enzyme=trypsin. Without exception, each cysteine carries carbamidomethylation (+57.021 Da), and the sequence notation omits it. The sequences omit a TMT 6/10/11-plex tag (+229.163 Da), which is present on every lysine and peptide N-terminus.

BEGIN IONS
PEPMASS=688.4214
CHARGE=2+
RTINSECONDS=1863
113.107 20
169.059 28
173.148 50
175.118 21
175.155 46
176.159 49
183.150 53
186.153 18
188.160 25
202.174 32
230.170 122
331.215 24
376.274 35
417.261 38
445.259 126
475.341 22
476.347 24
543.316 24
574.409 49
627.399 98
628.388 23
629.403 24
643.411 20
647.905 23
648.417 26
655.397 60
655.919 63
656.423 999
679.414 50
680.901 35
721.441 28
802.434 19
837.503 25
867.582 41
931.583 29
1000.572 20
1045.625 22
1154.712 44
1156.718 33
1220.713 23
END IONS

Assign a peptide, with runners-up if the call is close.
TNPIM[Oxidation]VVK (99%)

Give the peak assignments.
656.423 [precursor-CH4SO++], 445.259 [b2], 230.170 [cleaved tag], 627.399 [a4], 655.397 [b4], 679.414 [precursor-H2O++], 574.409 [y3], 867.582 [y6-CH4SO], 417.261 [a2], 376.274 [y1], 931.583 [y6], 721.441 [y4], 837.503 [b6-CH4SO], 331.215 [b1], 475.341 [y2], 1045.625 [y7], 1000.572 [b7], 802.434 [b5]